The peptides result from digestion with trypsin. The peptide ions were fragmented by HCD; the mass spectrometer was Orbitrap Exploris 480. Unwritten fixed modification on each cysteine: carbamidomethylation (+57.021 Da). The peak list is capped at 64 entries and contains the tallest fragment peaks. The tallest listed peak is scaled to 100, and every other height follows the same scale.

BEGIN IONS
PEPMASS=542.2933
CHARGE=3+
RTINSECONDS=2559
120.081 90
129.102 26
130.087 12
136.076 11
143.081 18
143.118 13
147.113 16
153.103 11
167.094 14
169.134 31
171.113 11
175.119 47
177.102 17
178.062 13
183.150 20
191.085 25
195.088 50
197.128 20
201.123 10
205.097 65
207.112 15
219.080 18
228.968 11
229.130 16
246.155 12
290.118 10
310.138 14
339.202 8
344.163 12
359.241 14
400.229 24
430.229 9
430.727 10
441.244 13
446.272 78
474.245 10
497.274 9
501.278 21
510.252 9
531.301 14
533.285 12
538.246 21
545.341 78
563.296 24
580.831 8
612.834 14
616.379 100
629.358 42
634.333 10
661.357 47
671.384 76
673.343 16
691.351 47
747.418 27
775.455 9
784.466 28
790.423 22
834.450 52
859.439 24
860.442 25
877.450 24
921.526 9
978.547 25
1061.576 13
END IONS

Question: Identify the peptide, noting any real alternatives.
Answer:
1. FGVPVM(ox)GHIGLTPQR	99%

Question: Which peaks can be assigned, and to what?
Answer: immonium F (120.081), y1 (175.119), a2 (177.102), b2 (205.097), internal PVM(ox) (344.163), y3 (400.229), y4 (501.278), internal PVM(ox)GH (538.246), y10^2+ (563.296), y11-CH4SO^2+ (580.831), y11^2+ (612.834), y12-CH4SO^2+ (629.358), y12^2+ (661.357), y6 (671.384), y7 (784.466), y8 (921.526), y9 (978.547)

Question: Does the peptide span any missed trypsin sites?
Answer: Zero.

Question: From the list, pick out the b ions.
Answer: b2.